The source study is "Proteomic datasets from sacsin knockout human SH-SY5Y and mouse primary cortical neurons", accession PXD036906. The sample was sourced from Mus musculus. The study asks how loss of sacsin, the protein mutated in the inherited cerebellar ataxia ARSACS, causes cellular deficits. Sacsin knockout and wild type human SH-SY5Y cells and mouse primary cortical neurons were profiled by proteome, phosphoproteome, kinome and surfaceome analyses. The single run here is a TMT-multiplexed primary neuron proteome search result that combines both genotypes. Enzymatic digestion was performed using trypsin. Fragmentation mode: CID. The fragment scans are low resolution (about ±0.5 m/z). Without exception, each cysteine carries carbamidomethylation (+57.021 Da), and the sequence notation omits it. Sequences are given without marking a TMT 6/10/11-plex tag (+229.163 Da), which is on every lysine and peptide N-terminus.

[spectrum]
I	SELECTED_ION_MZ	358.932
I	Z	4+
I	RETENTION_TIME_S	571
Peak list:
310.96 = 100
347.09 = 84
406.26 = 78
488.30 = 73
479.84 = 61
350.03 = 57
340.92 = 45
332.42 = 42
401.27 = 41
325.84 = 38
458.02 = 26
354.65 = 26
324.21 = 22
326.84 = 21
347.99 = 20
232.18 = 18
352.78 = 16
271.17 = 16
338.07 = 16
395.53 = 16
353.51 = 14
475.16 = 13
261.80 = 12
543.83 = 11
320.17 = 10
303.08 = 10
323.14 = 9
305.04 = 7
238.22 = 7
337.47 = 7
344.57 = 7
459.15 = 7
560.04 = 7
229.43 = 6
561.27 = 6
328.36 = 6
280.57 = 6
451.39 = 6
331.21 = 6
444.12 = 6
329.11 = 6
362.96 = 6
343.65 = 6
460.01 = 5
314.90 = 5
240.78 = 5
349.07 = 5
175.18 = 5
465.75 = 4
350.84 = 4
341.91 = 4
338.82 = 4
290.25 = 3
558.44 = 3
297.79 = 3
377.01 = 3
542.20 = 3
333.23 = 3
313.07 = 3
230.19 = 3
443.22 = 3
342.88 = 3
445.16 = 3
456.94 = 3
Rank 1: RAHGCFQDGR - 99%
Theoretical neutral mass: 1431.6993 Da | Explained intensity: 37% | Backbone bonds with an ion: 6 of 9 | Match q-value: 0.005 | From protein: Probable E3 ubiquitin-protein ligase IRF2BPL (Irf2bpl, Q8K3X4) | Location: 59-68 | Taxon: Mus musculus | Order taken from the database: A2-C5
Labelled peaks: {"y1": 175.18, "y2": 232.18, "y3": 347.09, "y4": 475.16, "y9+++": 350.03, "b5++": 406.26, "b6++": 479.84, "b7++": 543.83, "b8+++": 401.27, "precursor-H2O++++": 354.65}